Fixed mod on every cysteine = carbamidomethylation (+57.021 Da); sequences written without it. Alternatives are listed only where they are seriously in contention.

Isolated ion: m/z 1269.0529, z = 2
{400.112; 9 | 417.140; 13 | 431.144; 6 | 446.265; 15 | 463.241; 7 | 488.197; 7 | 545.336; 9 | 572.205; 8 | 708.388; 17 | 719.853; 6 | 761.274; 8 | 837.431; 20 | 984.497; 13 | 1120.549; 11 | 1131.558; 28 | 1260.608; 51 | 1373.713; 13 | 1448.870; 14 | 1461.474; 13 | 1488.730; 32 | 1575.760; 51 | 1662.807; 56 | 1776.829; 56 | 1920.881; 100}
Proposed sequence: WDDAEGSNSSDIEFFEYVEAVK (0.99)
Modifications: none
Calculated mass: 2536.0918 Da
Backbone bonds with an ion: 14 of 21
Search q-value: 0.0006
Precursor neutral mass: 2536.091 Da
Fragment matches:
{400.112; 9 [unknown] | 417.140; 13 [b3+] | 431.144; 6 [int(DDAE)] | 446.265; 15 [y4+] | 463.241; 7 [unknown] | 488.197; 7 [unknown] | 545.336; 9 [y5+] | 572.205; 8 [unknown] | 708.388; 17 [y6+] | 719.853; 6 [unknown] | 761.274; 8 [b7+] | 837.431; 20 [y7+] | 984.497; 13 [y8+] | 1120.549; 11 [unknown] | 1131.558; 28 [y9+] | 1260.608; 51 [y10+] | 1373.713; 13 [y11+] | 1448.870; 14 [unknown] | 1461.474; 13 [unknown] | 1488.730; 32 [y12+] | 1575.760; 51 [y13+] | 1662.807; 56 [y14+] | 1776.829; 56 [y15+] | 1920.881; 100 [y17+]}

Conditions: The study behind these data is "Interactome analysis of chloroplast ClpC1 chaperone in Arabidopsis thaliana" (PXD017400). Taxonomy: Arabidopsis thaliana. Sample conditions: material: rosette leaf, StrepTactin affinity eluate. Enzyme: trypsin. Which instrument? Q Exactive.